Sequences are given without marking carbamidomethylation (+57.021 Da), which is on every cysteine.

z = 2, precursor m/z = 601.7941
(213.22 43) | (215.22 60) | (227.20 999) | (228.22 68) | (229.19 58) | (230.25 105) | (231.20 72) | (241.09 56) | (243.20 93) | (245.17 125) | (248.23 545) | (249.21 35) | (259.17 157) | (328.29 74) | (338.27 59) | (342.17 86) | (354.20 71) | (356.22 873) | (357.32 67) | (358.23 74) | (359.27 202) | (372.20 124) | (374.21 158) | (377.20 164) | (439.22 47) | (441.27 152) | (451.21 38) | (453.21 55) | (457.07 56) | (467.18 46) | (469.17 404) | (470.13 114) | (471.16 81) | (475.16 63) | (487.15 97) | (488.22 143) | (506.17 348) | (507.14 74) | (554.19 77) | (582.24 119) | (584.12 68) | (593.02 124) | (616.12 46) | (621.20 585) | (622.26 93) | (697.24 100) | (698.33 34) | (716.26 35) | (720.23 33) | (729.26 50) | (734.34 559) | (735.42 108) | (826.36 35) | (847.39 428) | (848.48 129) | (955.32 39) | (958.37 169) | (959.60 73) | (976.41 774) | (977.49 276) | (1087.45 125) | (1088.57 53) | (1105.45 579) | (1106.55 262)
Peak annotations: y2 = 248.23 | y3 = 377.20 | y4 = 506.17 | y5 = 621.20 | y6 = 734.34 | y7 = 847.39 | y8 = 976.41 | y9 = 1105.45 | b2 = 227.20 | b3 = 356.22 | b4 = 469.17 | b5 = 582.24 | b6 = 697.24 | b7 = 826.36 | b8 = 955.32 | y4-H2O = 488.22 | y6-H2O = 716.26 | y8-H2O = 958.37 | y9-H2O = 1087.45 | b4-H2O = 451.21 | a4 = 441.27 | precursor-H2O^2+ = 593.02 | b3 isotope = 357.32 | b4 isotope = 470.13 | y4 isotope = 507.14 | y5 isotope = 622.26 | b6 isotope = 698.33 | y6 isotope = 735.42 | y7 isotope = 848.48 | y8 isotope = 977.49 | y9-H2O isotope = 1088.57 | y9 isotope = 1106.55
Proposed peptide: PEELIDEETK
Match probability: 99%
Mods: none; Mass error: +1.9 ppm; Share of listed intensity explained: 77%; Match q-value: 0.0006; Observed mass: 1201.574 Da

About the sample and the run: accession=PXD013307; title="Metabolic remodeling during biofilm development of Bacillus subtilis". Taxon: Bacillus subtilis subsp. subtilis NCIB 3610 = ATCC 6051 = DSM 10. The sample: strain: NCIB 3610; material: pellicle biofilm cells; time: 28 h. The digesting enzyme was trypsin. The peptide ions were fragmented by HCD. Fragments were measured at unit resolution, so match them within 0.5 m/z.